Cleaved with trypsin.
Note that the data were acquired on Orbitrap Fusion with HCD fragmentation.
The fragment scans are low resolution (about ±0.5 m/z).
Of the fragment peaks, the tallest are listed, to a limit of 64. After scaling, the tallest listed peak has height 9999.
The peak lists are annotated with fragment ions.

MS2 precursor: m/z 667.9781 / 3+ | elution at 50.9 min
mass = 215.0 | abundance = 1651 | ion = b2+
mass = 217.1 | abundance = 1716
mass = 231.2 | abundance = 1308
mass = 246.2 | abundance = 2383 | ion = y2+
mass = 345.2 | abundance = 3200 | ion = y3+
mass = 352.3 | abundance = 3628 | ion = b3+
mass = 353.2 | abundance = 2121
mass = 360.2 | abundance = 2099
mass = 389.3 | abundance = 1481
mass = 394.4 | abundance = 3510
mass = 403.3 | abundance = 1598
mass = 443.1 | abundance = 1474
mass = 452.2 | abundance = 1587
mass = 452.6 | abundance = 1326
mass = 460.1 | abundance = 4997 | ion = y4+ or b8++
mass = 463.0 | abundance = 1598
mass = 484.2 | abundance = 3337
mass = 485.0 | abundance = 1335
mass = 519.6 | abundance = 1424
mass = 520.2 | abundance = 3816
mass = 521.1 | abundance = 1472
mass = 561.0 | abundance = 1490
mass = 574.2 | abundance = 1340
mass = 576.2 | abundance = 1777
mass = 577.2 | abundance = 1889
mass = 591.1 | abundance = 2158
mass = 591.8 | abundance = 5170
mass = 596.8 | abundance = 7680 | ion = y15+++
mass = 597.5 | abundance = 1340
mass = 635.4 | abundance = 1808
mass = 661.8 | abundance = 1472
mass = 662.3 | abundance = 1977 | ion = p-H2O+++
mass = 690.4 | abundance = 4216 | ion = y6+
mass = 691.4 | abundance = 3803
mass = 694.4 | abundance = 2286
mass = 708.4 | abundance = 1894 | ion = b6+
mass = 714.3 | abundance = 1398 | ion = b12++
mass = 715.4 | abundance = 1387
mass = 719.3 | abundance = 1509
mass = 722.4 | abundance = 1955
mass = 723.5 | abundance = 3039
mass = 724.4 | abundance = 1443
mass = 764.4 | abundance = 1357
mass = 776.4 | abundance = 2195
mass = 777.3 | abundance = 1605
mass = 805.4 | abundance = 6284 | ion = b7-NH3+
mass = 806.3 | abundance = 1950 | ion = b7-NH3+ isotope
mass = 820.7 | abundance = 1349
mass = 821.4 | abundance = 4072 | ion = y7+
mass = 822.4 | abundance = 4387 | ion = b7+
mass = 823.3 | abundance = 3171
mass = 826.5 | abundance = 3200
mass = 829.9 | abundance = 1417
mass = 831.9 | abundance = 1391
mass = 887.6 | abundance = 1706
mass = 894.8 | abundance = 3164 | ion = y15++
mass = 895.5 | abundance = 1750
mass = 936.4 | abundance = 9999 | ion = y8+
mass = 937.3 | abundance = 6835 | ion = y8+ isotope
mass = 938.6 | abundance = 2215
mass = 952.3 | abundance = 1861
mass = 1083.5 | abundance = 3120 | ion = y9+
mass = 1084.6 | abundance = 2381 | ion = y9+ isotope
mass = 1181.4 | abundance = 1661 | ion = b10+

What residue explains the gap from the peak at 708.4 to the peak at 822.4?
The spacing comes out at 114.0. That corresponds to asparagine (N), residue mass 114.0.

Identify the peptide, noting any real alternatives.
{"VDHLKDNPFDMDDDVVK": "very strong"}

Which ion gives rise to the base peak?
The peak at m/z 936.4 is y8+: the last 8 residues (DMDDDVVK), charge 1+.

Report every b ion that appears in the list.
b2, b3, b6, b7, b10 and b12.

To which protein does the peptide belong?
Lon protease homolog 1, mitochondrial (LON1, P93655), residues 215 to 231; the same sequence is also encoded elsewhere (other genes: 4).